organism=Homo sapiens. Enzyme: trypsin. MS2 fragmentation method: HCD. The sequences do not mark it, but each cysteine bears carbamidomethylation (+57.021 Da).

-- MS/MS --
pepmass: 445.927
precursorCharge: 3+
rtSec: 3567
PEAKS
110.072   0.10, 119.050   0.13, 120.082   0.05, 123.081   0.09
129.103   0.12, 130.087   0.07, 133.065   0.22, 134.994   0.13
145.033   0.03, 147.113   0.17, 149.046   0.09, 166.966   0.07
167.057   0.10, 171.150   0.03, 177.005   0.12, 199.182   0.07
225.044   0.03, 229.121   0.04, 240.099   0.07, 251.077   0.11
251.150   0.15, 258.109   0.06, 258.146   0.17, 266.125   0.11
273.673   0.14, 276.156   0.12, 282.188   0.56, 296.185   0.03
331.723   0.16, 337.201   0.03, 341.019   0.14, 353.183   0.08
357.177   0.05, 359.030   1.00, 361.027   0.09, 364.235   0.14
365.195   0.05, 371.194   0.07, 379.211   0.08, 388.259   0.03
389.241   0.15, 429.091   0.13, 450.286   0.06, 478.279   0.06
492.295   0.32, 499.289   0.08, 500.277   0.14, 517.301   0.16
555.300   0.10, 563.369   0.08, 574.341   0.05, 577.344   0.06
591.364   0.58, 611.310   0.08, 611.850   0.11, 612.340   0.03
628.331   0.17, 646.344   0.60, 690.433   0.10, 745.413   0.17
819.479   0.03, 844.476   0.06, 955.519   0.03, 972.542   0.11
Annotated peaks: 147.113 = y1 +K; 276.156 = y2 +Q[Deamidated]; 389.241 = y3 +L; 517.301 = y4 +Q; 646.344 = y5 +E; 745.413 = y6 +V; 844.476 = y7 +V; 972.542 = y8 +Q; 555.300 = y9(2+) +H; 611.850 = y10(2+) +L; 364.235 = b3 +LLH; 492.295 = b4 +Q; 591.364 = b5 +V; 296.185 = b5(2+); 690.433 = b6 +V; 819.479 = b7 +E; 129.103 = y1-H2O; 130.087 = y1-NH3; 258.146 = y2-H2O; 499.289 = y4-H2O; 500.277 = y4-NH3; 628.331 = y5-H2O; 955.519 = y8-NH3; 574.341 = b5-NH3; 199.182 = a2; 563.369 = a5; 229.121 = internal VE; 240.099 = internal EQ-H2O; 251.150 = internal LH; 258.109 = internal EQ; 266.125 = internal HQ; 353.183 = internal EQL-H2O; 357.177 = internal VEQ; 365.195 = internal HQV; 371.194 = internal EQL; 379.211 = internal LHQ; 478.279 = internal LHQV; 110.072 = immonium H
Best hit: LLHQVVEQLQ[Deamidated]K
Confidence: high
Formula: C60H102N16O18 | Theoretical neutral mass: 1334.7558 Da | Intensity explained: 57% | Cleavages seen: 10 of 10 | Order taken from the database: none